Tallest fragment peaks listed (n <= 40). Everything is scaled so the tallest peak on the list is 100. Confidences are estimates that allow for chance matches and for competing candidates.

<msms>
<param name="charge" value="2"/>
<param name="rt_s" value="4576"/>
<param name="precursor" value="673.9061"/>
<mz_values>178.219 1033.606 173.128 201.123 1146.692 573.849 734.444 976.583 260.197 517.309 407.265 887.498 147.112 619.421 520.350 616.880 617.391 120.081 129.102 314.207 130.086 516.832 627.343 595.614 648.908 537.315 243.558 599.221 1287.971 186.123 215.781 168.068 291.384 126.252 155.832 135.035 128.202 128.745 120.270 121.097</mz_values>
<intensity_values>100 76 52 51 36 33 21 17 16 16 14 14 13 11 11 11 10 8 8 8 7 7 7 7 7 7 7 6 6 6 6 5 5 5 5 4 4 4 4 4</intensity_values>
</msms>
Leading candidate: SLLGK(+114.04)DVLFLK
ID confidence: high
Elemental formula: C63H107N15O17 | Calculated mass: 1345.7969 Da | Precursor mass error: +0.5 ppm | Bond coverage: 9 of 10 | Neutral mass: 1345.798 Da | Residues the ladder does not order: S1-L2
Marked peaks: 147.112 [y1] | 260.197 [y2] | 407.265 [y3] | 520.350 [y4] | 619.421 [y5] | 734.444 [y6] | 976.583 [y7] | 1033.606 [y8] | 517.309 [y8^2+] | 1146.692 [y9] | 573.849 [y9^2+] | 201.123 [b2] | 314.207 [b3] | 129.102 [y1-H2O] | 130.086 [y1-NH3] | 173.128 [a2] | 120.081 [immonium F]

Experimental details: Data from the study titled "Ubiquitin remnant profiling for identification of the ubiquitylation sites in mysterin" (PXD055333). Taxon: Homo sapiens. Recorded for this sample: strain: HEK293T; material: cells; genotype: mysterin RING finger mutant (H4014N) overexpression; extract: K-ε-GG ubiquitin remnant peptide enrichment. Enzyme: trypsin. MS2 spectra: HCD, acquired on Orbitrap Fusion Lumos.